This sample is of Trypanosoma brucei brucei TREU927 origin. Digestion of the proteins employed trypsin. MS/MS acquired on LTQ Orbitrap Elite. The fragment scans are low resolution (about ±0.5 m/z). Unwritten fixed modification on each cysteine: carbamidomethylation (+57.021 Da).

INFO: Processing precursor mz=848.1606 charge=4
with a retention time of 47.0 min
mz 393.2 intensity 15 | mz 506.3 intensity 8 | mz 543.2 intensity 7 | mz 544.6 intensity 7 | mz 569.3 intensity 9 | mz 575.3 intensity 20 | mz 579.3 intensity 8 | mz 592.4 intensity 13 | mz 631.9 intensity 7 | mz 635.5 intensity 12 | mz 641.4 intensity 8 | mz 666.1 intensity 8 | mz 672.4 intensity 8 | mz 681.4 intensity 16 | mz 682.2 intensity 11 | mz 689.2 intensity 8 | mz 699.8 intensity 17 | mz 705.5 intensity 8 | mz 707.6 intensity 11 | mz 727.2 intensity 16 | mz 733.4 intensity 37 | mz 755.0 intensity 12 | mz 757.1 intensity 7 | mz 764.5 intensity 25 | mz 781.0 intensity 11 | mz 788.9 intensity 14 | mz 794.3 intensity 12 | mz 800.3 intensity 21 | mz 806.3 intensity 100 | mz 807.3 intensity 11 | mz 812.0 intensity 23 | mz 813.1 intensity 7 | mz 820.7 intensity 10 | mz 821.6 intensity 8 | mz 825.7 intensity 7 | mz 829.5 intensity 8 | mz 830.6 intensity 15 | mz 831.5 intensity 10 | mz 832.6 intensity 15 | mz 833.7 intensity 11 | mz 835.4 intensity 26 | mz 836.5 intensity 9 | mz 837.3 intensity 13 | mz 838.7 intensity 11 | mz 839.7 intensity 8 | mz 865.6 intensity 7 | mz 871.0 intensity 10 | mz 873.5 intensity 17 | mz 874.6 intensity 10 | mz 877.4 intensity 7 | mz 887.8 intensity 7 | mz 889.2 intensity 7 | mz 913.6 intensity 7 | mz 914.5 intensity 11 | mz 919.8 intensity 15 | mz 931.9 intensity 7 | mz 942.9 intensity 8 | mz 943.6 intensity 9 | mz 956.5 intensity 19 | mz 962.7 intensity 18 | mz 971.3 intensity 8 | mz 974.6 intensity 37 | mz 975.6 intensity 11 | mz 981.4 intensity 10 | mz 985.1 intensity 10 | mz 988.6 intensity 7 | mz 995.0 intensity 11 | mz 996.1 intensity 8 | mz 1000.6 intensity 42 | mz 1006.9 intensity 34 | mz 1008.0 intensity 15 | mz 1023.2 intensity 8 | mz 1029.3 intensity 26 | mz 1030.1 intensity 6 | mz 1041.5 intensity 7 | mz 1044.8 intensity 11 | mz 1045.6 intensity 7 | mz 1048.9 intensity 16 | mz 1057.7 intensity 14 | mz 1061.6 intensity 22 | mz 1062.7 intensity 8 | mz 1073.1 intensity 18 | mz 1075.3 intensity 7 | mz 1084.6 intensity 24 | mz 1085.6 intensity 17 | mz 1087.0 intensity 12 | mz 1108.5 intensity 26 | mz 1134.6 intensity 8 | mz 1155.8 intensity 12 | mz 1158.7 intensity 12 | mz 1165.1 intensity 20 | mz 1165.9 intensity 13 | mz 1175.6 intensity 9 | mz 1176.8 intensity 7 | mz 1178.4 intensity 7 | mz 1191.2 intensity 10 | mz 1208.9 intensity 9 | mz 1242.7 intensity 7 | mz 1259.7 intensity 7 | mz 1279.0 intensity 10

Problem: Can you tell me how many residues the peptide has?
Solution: It contains 30 residues.

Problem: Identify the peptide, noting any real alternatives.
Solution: VRENLVANHASAVFNTCETTNSPIEELSMR
Est. probability: 0.99

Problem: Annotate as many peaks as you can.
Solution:
- 393.2: y3+
- 506.3: y4+
- 631.9: b12++
- 635.5: y5+
- 681.4: b13++
- 755.0: b14++
- 764.5: y6+
- 806.3: b22+++
- 812.0: b15++
- 877.4: y7+
- 942.9: b17++
- 974.6: y8+
- 975.6: y8+ iso1
- 1006.9: b18++
- 1057.7: b19++
- 1061.6: y9+
- 1062.7: y9+ iso1
- 1108.5: b20++
- 1165.1: b21++
- 1175.6: y10+
- 1208.9: b22++
- 1259.7: y11-NH3+

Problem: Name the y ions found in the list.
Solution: y3, y4, y5, y6, y7, y8, y9 and y10.